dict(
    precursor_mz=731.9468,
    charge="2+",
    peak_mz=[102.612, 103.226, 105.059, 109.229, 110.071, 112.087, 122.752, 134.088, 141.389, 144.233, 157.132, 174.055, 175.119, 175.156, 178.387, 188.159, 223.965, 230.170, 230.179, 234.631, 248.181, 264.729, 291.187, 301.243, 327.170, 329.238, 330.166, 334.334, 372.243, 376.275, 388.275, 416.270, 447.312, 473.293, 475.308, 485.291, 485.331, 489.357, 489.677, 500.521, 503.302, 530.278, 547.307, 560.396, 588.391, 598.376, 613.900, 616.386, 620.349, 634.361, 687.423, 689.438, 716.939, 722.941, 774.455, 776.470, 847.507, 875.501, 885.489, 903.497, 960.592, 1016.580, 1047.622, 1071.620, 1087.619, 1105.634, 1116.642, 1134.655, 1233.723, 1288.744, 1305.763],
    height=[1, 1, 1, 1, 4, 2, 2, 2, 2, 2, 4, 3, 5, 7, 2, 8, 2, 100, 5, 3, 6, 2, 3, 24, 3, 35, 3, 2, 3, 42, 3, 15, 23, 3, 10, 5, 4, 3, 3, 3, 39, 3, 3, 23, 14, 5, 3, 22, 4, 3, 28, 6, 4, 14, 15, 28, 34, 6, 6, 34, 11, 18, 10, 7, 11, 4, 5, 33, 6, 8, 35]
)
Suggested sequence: (tmt)-VSSIASELAK(tmt) - 0.99
PTMs: a TMT 6/10/11-plex tag on the N-terminus and a TMT 6/10/11-plex tag on K10
Chemical formula: C59[13C]8H117N13[15N]2O20
Matched intensity: 78%
Cleavages seen: 9 of 9
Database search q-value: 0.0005
Precursor neutral mass: 1461.879 Da
Order not fixed by the main ion series: none
Assignments:
376.275: y1
447.312: y2
560.396: y3
689.438: y4
776.470: y5
847.507: y6
960.592: y7
1047.622: y8
1134.655: y9
329.238: b1
416.270: b2
503.302: b3
616.386: b4
687.423: b5
774.455: b6
903.497: b7
1016.580: b8
1087.619: b9
1116.642: y9-H2O
485.291: b3-H2O
598.376: b4-H2O
885.489: b7-H2O
301.243: a1
388.275: a2
475.308: a3
588.391: a4
875.501: a7
722.941: precursor-H2O^2
330.166: internal-SEL
230.170: whole tag

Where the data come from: Sampled organism(s): Mus musculus. Recorded for this sample: strain: C57BL/6J; genotype: wild type. The proteins were cleaved with trypsin. Run on Orbitrap Fusion Lumos.